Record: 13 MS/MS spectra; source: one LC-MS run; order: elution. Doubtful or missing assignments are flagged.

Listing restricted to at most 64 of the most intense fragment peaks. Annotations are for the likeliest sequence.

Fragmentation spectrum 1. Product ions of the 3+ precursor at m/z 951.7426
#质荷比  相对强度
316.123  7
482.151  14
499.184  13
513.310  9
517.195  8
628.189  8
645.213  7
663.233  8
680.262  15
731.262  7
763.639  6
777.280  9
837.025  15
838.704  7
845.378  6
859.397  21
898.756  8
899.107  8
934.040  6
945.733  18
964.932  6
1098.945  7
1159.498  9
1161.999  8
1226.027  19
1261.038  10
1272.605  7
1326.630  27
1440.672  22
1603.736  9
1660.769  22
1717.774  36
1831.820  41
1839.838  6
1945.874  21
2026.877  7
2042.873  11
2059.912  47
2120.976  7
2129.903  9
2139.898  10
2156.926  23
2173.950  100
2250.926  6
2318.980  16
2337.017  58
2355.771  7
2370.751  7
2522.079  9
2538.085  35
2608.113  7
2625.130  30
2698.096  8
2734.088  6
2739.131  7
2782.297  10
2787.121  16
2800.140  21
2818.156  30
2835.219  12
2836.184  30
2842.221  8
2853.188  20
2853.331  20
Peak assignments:
y13	1326.630
y14 +N	1440.672
y15 +Y	1603.736
y16 +G	1660.769
y17 +G	1717.774
y17^2	859.397
y18 +N	1831.820
y19 +N	1945.874
y20 +N	2059.912
y21 +N	2173.950
y22 +Y	2337.017
y24 +SN	2538.085
y25 +S	2625.130
y26 +N	2739.131
b3 +NNS	316.123
b5 +SN	517.195
b6 +Y	680.262
b24^2	1226.027
y19-NH3^2	964.932
y20-NH3	2042.873
y21-NH3	2156.926
y22-H2O	2318.980
y24-NH3^2	1261.038
y25-NH3	2608.113
b5-H2O	499.184
b6-NH3	663.233
b7-NH3	777.280
parent-H2O^3	945.733
parent	2853.188
Peptide candidates:
1. NNSSNYNNNNGGYNGGR(me)GGGSFFSNNR - 70%
2. NNSSNYNNNNGGYNGGRGGGSFFSNNR(me) - 5%
Positional isomers that this scan does not fully resolve.

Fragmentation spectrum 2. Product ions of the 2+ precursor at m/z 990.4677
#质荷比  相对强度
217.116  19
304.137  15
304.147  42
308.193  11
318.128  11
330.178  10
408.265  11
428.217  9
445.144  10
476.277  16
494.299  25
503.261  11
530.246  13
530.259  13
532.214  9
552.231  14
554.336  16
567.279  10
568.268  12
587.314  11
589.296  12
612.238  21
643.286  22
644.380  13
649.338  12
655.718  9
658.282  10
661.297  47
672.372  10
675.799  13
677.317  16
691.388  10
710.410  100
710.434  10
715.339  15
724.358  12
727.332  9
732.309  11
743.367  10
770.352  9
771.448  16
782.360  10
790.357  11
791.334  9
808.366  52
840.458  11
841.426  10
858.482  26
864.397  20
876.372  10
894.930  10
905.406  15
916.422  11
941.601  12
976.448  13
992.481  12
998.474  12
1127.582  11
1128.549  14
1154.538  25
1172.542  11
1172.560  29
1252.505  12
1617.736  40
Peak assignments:
y2 +PT	217.116
y3 +S	304.147
y7	710.410
y11	1172.560
b3 +SKN	330.178
b5 +AE	530.259
b6 +M	661.297
b7 +F	808.366
b8 +P	905.406
y11-H2O	1154.538
b6-H2O	643.286
b7-H2O	790.357
b7-NH3	791.334
b11-H3PO4	1172.542
b11-H2O	1252.505
internal PPLVS	494.299
Peptide candidates:
1. SKNAEMFPS(ph)PTPPLVSPT - 70%
2. SKNAEMFPSPT(ph)PPLVSPT - 20%
Positional isomers that this scan does not fully resolve.
Protein match: Protein SRL3 (SRL3, P36167)
Protein positions: 90-107
Species: Saccharomyces cerevisiae

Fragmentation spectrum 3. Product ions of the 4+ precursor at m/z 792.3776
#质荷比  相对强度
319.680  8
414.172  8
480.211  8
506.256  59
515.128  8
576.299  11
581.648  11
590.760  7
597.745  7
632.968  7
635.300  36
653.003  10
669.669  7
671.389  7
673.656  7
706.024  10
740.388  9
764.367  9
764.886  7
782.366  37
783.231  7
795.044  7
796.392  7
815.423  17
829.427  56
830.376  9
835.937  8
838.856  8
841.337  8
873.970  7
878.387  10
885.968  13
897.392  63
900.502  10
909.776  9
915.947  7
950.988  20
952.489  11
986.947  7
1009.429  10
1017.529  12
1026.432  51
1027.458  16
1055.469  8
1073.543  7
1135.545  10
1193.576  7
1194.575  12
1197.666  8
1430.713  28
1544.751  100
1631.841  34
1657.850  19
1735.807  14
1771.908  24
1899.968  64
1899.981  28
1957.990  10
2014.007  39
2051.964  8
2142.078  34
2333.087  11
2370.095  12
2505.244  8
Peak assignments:
y6	506.256
y7 +E	635.300
y8 +F	782.366
y9 +D	897.392
y10 +E	1026.432
b19^2	1135.545
y12-NH3^2	597.745
Peptide candidates:
1. M(ox)RLEKEIETYHN(-nh3)LLEGGQEDFESSGAGK - 15%
2. M(ox)RLEKEIETYHNLLEGGQ(-nh3)EDFESSGAGK - 15%
Positional isomers that this scan does not fully resolve.

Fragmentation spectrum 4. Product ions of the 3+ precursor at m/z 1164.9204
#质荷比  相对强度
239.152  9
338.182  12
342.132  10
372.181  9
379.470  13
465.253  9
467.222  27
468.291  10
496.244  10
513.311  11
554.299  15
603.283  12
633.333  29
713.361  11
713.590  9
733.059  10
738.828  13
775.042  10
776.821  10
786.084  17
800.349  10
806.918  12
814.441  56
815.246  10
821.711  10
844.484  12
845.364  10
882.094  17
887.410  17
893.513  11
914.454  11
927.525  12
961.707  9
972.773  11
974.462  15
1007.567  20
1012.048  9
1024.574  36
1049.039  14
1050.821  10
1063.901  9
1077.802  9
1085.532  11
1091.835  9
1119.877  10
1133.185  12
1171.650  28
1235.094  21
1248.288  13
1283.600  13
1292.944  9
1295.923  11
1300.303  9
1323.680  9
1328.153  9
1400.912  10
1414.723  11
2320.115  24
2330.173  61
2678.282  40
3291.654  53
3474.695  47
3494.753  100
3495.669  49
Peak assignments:
y7	814.441
y8 +I	927.525
y9 +P	1024.574
y10 +F	1171.650
y17^2	1007.567
b3 +SIH	338.182
b4 +E	467.222
b21^2	1235.094
b22^2 +P	1283.600
y3-NH3	372.181
Peptide candidates:
1. SIHENSFNN(deam)NYSATQKPLQFFPIPTNLQNK - 10%
2. SIHENSFN(deam)NNYSATQKPLQFFPIPTNLQNK - 10%
3. SIHENSFNNN(deam)YSATQKPLQFFPIPTNLQNK - 10%
4. SIHEN(deam)SFNNNYSATQKPLQFFPIPTNLQNK - 10%
Positional isomers that this scan does not fully resolve.

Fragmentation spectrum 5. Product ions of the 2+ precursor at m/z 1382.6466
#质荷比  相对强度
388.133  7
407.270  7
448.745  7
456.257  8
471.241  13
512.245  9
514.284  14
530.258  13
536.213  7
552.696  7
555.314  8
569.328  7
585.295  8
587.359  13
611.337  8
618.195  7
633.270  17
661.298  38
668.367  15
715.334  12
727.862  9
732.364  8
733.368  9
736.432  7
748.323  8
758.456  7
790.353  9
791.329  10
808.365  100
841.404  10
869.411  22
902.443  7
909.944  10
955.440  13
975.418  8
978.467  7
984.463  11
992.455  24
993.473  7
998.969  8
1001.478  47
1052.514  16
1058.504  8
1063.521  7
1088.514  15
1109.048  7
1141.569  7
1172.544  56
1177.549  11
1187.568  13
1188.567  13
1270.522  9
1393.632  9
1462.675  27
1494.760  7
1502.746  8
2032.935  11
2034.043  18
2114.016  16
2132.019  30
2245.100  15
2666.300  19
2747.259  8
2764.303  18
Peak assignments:
y5	633.270
y9	1001.478
y10 +S	1088.514
y11 +V	1187.568
y14 +PPL	1494.760
b5	530.258
b6 +M	661.298
b7 +F	808.365
b9 +PS	992.455
b11 +PT(ph)	1270.522
b19	2032.935
b20 +V	2132.019
b21 +I	2245.100
y9-NH3	984.463
b5-H2O	512.245
b7-H2O	790.353
b7-NH3	791.329
b9-NH3	975.418
b11-H3PO4	1172.544
b20-H3PO4	2034.043
b20-H2O	2114.016
internal EEE	388.133
internal PTAVIE	611.337
y11 isotope	1188.567
Peptide candidates:
1. SKNAEMFPSPT(ph)PPLVSPTAVIEEEN - 90%
Share of listed intensity explained: 55%
Protein match: Protein SRL3 (SRL3, P36167)
Protein positions: 90-114
Species: Saccharomyces cerevisiae

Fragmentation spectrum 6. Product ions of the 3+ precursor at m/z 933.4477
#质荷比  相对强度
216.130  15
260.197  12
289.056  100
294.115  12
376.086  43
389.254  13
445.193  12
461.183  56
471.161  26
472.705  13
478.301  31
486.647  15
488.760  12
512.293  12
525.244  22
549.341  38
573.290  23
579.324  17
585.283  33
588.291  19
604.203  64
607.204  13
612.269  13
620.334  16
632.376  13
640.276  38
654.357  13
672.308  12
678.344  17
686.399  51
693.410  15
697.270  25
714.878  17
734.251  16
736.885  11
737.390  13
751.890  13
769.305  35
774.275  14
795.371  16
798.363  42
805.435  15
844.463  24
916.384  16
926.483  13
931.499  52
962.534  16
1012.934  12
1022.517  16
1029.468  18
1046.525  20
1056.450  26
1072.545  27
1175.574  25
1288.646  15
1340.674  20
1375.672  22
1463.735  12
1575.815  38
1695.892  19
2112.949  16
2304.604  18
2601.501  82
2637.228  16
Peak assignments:
y2 +LK	260.197
y4 +AF	478.301
y5 +A	549.341
y6 +H	686.399
y8 +SA	844.463
y9 +S	931.499
y10 +D	1046.525
y11 +E	1175.574
y11^2	588.291
y12 +L	1288.646
y13 +S	1375.672
y15 +LS	1575.815
b2 +C(triox)H	289.056
b3 +S	376.086
b5 +LD	604.203
b10^2	612.269
b19	2112.949
y3-H2O	389.254
b4-H2O	471.161
b18-NH3^2	1012.934
internal SLDE	445.193
Peptide candidates:
1. C(triox)HSLDESKKFLSSLEDSSAHAAFLK - 85%
Share of listed intensity explained: 42%
Protein match: Protein SRL3 (SRL3, P36167)
Protein positions: 170-194
Species: Saccharomyces cerevisiae

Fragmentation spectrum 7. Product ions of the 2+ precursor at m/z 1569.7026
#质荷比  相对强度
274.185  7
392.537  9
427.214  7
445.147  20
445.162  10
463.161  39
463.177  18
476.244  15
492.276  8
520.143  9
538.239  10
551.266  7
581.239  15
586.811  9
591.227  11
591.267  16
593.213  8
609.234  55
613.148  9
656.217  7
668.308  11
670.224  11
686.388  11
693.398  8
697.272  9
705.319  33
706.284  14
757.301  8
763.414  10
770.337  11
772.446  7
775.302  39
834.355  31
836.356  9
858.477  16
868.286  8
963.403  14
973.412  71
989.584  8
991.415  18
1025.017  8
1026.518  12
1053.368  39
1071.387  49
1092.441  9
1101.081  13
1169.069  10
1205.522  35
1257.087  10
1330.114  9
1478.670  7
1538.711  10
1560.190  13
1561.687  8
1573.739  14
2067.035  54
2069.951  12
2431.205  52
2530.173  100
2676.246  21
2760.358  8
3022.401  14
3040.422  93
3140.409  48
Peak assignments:
y2 +VR	274.185
y4 +DS	476.244
y5 +D	591.267
y6 +N	705.319
y7 +E	834.355
y8 +E	963.403
y9 +E	1092.441
y10 +I	1205.522
y14	1573.739
y24	2676.246
b5	609.234
b6 +P	706.284
b9 +SPT	991.415
y19-H3PO4^2	1025.017
y23-H3PO4	2431.205
y24-NH3^2	1330.114
b4-NH3	445.147
b5-H2O	591.227
b7-H2O	775.302
b9-H2O	973.412
a5	581.239
parent-H2O^2	1560.190
Peptide candidates:
1. NAEM(ox)FPSPTPPLVS(ph)PTAVIEEENDDSVR selected as M+1 - 45%
2. NAEM(ox)FPS(ph)PTPPLVSPTAVIEEENDDSVR selected as M+1 - 40%
Positional isomers that this scan does not fully resolve.
Protein match: Protein SRL3 (SRL3, P36167)
Protein positions: 92-119
Species: Saccharomyces cerevisiae

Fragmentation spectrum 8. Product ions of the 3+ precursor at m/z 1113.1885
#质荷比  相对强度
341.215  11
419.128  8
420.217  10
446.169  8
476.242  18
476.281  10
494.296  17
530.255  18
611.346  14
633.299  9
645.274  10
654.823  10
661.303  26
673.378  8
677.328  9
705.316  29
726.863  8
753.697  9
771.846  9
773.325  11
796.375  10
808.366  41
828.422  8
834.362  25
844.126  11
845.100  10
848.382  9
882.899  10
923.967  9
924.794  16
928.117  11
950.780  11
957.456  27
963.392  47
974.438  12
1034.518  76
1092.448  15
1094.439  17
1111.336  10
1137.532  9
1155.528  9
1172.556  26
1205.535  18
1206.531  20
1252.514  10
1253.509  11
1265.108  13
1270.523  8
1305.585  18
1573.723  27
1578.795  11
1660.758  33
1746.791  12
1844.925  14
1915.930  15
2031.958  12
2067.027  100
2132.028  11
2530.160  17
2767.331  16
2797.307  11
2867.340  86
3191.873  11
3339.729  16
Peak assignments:
y4	476.242
y6 +ND	705.316
y7 +E	834.362
y8 +E	963.392
y9 +E	1092.448
y10 +I	1205.535
y14	1573.723
y15 +S	1660.758
y19	2067.027
y23^2	1265.108
b5	530.255
b6 +M	661.303
b7 +F	808.366
b11	1270.523
b20	2132.028
b9-H3PO4	974.438
b11-H3PO4	1172.556
b11-H2O	1252.514
b11-NH3	1253.509
b15-H3PO4	1578.795
b16-NH3	1746.791
a6	633.299
internal NAEM	446.169
internal PPLVS	494.296
y10 isotope	1206.531
Peptide candidates:
1. SKNAEMFPS(ph)PTPPLVSPTAVIEEENDDSVR selected as M+1 - 75%
2. SKNAEMFPSPT(ph)PPLVSPTAVIEEENDDSVR selected as M+1 - 15%
Positional isomers that this scan does not fully resolve.
Protein match: Protein SRL3 (SRL3, P36167)
Protein positions: 90-119
Species: Saccharomyces cerevisiae

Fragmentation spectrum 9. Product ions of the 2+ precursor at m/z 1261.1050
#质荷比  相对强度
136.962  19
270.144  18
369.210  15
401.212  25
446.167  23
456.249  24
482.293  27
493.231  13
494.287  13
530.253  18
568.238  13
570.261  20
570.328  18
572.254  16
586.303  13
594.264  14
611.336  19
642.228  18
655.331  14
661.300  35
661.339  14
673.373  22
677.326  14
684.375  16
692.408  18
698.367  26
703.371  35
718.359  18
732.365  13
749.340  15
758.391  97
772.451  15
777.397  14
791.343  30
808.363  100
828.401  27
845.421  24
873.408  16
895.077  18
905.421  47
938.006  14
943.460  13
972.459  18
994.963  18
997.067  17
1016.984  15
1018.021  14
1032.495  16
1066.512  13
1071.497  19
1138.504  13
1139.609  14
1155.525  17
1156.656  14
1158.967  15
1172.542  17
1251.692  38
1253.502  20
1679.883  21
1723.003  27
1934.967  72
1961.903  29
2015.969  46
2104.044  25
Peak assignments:
y6	661.339
y7 +P	758.391
y8 +S	845.421
y12	1251.692
b4	401.212
b5 +E	530.253
b6 +M	661.300
b7 +F	808.363
b8 +P	905.421
b18	1961.903
b19^2 +A	1016.984
b20^2 +V	1066.512
b7-NH3	791.343
b10-H3PO4	1071.497
b11-H3PO4	1172.542
b11-NH3	1253.502
b16-H2O^2	873.408
b18-H2O^2	972.459
b19-H3PO4	1934.967
internal PTA	270.144
internal PTAV	369.210
internal NAEM	446.167
internal PTAVI	482.293
internal PTAVIE	611.336
Peptide candidates:
1. SKNAEMFPS(ph)PTPPLVSPTAVIEE - 65%
2. SKNAEMFPSPT(ph)PPLVSPTAVIEE - 35%
Positional isomers that this scan does not fully resolve.
Protein match: Protein SRL3 (SRL3, P36167)
Protein positions: 90-112
Species: Saccharomyces cerevisiae

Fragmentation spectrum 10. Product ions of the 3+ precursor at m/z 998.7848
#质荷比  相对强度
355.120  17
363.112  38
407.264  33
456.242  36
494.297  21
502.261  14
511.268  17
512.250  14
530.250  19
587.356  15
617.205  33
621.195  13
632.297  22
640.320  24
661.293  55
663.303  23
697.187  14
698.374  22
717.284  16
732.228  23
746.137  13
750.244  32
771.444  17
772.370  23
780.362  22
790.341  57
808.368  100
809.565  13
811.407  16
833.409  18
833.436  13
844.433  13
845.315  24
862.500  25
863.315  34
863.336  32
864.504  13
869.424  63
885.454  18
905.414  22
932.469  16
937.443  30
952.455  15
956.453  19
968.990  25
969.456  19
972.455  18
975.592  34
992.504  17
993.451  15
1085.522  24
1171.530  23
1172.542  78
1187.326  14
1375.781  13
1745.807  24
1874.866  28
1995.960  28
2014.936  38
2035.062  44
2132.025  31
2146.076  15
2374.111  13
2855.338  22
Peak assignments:
y3 +NDD	363.112
y5 +EE	621.195
y6 +E	750.244
y7 +I	863.336
b5	530.250
b6 +M	661.293
b7 +F	808.368
b8 +P	905.414
b20	2132.025
b22 +IE	2374.111
y6-H2O	732.228
y7-H2O	845.315
b5-H2O	512.250
b7-H2O	790.341
b11-H3PO4	1172.542
b14-H2O^2	780.362
b16-H2O	1745.807
b16-H3PO4^2	833.409
b18-H3PO4^2	932.469
b18-H2O^2	972.455
b19-H2O	2014.936
a5	502.261
internal PPLV	407.264
internal PPLVS	494.297
Peptide candidates:
1. SKNAEMFPSPT(ph)PPLVSPTAVIEEENDD - 60%
2. SKNAEMFPS(ph)PTPPLVSPTAVIEEENDD - 15%
3. SKNAEMFPSPTPPLVS(ph)PTAVIEEENDD - 15%
Positional isomers that this scan does not fully resolve.
Protein match: Protein SRL3 (SRL3, P36167)
Protein positions: 90-116
Species: Saccharomyces cerevisiae

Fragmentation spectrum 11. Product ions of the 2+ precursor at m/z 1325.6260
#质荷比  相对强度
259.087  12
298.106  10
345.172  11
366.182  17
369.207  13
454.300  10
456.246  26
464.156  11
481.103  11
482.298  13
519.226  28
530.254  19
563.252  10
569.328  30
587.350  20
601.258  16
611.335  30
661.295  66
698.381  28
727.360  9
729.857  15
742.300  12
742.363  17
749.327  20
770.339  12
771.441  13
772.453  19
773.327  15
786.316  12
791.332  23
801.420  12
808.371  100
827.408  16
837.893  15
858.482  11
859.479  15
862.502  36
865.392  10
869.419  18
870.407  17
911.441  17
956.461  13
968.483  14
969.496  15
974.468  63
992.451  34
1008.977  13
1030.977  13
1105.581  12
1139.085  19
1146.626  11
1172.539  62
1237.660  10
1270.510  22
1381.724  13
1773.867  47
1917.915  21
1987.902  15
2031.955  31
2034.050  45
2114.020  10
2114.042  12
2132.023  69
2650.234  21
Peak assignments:
y4	519.226
y9	974.468
b5	530.254
b6 +M	661.295
b7 +F	808.371
b9 +PS	992.451
b11 +PT(ph)	1270.510
b20	2132.023
y8-H2O	869.419
y9-H2O	956.461
b7-NH3	791.332
b11-H3PO4	1172.539
b20-H3PO4	2034.050
b20-H2O	2114.020
parent	2650.234
internal PTAVI	482.298
internal PTAVIE	611.335
Peptide candidates:
1. SKNAEMFPSPT(ph)PPLVSPTAVIEEE - 90%
Share of listed intensity explained: 45%
Protein match: Protein SRL3 (SRL3, P36167)
Protein positions: 90-113
Species: Saccharomyces cerevisiae

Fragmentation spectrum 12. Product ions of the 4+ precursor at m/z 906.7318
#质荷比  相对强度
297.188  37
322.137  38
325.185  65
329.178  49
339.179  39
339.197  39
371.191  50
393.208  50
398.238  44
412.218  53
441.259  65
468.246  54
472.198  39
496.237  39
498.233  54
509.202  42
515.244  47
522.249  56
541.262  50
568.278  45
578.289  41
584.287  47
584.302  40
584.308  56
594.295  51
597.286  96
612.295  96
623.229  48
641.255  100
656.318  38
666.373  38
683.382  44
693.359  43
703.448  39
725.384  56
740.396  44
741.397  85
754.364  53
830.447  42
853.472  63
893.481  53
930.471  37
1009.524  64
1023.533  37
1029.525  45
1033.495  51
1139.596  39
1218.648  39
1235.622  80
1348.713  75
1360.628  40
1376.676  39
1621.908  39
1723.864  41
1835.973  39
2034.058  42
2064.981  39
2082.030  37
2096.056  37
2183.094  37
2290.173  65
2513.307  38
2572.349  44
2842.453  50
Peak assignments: nothing assigned
Peptide candidates: unidentified

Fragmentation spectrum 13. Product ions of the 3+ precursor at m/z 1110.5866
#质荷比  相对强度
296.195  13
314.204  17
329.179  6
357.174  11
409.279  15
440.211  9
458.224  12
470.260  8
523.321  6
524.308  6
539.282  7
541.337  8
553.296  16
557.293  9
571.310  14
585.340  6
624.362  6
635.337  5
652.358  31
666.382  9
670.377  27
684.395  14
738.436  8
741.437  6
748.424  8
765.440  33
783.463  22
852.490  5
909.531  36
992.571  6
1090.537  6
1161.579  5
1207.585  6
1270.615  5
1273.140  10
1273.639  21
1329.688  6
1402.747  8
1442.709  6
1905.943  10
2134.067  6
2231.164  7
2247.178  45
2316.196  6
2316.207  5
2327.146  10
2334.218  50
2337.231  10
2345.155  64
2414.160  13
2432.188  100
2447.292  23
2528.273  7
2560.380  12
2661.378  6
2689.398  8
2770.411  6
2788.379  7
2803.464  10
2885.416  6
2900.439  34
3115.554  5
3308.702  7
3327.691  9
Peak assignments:
y4	585.340
y5 +R	741.437
y7 +PA	909.531
y8 +T(ph)	1090.537
y9 +A	1161.579
y16	1905.943
y18 +LD	2134.067
y20 +PN	2345.155
y21 +S	2432.188
y22^2 +I	1273.140
y23^2 +L	1329.688
y27	3115.554
b3 +VLT	314.204
b5 +IN	541.337
b6 +E	670.377
b7 +L	783.463
y3-NH3	440.211
y8-H3PO4	992.571
y20-H3PO4	2247.178
y20-H2O	2327.146
y21-H3PO4	2334.218
y21-H2O	2414.160
y21-H2O^2	1207.585
y22-H3PO4	2447.292
y22-NH3	2528.273
y23-H3PO4	2560.380
y24-H3PO4	2689.398
y24-NH3	2770.411
y25-H3PO4	2803.464
y25-NH3^2	1442.709
b3-H2O	296.195
b4-H2O	409.279
b5-H2O	523.321
b5-NH3	524.308
b6-H2O	652.358
b7-H2O	765.440
internal TINE	458.224
internal INEL	470.260
y22^2 isotope	1273.639
Peptide candidates:
1. VLTINELISPNLDTESNSLLAT(ph)PARKYFK selected as M+2 - 99%
Share of listed intensity explained: 75%
Protein match: Protein SRL3 (SRL3, P36167)
Protein positions: 19-47
Species: Saccharomyces cerevisiae

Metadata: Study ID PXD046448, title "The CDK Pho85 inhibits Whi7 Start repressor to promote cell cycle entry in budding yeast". The sample originates from Saccharomyces cerevisiae. Sample conditions: genotype: wild type; method: TiO2 phospho enrichment, timsTOF Flex ddaPASEF. Peptides were produced with trypsin as the protease.